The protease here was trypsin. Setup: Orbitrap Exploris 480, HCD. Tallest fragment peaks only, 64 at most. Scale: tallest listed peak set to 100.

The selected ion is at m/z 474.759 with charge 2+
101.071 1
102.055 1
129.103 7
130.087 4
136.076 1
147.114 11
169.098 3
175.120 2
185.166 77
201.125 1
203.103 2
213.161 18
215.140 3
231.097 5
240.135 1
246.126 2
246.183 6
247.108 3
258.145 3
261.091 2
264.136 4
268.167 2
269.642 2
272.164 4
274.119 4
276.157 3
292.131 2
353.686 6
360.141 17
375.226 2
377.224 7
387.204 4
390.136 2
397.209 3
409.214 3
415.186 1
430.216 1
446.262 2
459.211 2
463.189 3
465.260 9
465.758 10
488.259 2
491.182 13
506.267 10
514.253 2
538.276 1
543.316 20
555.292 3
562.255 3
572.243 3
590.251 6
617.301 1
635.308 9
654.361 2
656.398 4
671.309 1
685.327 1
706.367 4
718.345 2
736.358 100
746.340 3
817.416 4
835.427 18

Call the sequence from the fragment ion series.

Precursor m/z 474.759 at 2+ works out to 947.503 Da neutral mass.

y series, read from the C-terminus, beginning at water plus a proton (19.018):
y1 147.114: +128.096 = K
y2 246.183: +99.069 = V
y3 377.224: +131.041 = M
y4 506.267: +129.043 = E
y5 635.308: +129.041 = E
y6 736.358: +101.050 = T
y7 835.427: +99.069 = V
From the final y ion to the full peptide (MH+): 113.08 = L/I

Calculated mass 947.500 Da; matched peptide LVTEEMVK. Caveat: nothing in these steps tells L from I.

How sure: 99%
Labelled peaks:
- 102.055: imm E
- 129.103: y1-H2O
- 130.087: y1-NH3
- 147.114: y1
- 185.166: a2
- 201.125: int(VT)
- 203.103: int(TE-CO)
- 213.161: b2
- 231.097: int(TE)
- 246.183: y2
- 261.091: int(EM)
- 360.141: int(TEE)
- 377.224: y3
- 390.136: int(EEM)
- 409.214: y7-H2O^2+
- 459.211: int(VTEE)
- 465.758: parent-H2O^2+
- 488.259: y4-H2O
- 491.182: int(TEEM)
- 506.267: y4
- 617.301: y5-H2O
- 635.308: y5
- 685.327: b6-H2O
- 718.345: y6-H2O
- 736.358: y6
- 817.416: y7-H2O
- 835.427: y7
Another precursor seems to contribute: QYIPAVEK (2+), giving y2 276.157, b2 292.131, y3 375.226, y4 446.262, y5 543.316, y6 656.398